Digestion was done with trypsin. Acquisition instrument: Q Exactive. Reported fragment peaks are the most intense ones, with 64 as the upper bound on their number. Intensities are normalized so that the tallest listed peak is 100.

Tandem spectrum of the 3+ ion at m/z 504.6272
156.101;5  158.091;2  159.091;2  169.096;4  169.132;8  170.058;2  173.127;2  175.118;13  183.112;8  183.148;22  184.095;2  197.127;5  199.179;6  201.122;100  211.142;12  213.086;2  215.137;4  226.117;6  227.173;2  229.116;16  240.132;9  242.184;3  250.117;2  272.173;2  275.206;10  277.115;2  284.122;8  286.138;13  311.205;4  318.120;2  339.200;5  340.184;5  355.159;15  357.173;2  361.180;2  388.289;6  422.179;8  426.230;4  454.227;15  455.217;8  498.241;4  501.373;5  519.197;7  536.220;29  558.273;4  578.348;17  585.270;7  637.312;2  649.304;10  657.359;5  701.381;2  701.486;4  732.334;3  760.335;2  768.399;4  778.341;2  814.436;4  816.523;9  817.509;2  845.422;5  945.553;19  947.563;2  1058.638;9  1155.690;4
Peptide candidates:
1. DLGAPLEDSILIKK (99%)
PTMs: none | Elemental formula: C68H118N16O22 | Calculated monoisotopic mass: 1510.8607 Da | Error: -0.6 ppm | Intensity explained: 57% | Observed mass: 1510.860 Da
Fragment assignments: 169.096 is internal AP | 183.148 is internal PL-CO | 199.179 is internal IL-CO | 201.122 is a2 | 211.142 is internal PL | 226.117 is internal GAP | 227.173 is internal IL | 229.116 is b2 | 242.184 is internal IK | 275.206 is y2 | 286.138 is b3 | 339.200 is internal LGAP | 340.184 is internal PLE | 357.173 is b4 | 388.289 is y3 | 426.230 is a5 | 454.227 is b5 | 501.373 is y4 | 578.348 is y10^2+ | 701.486 is y6 | 945.553 is y8 | 1058.638 is y9 | 1155.690 is y10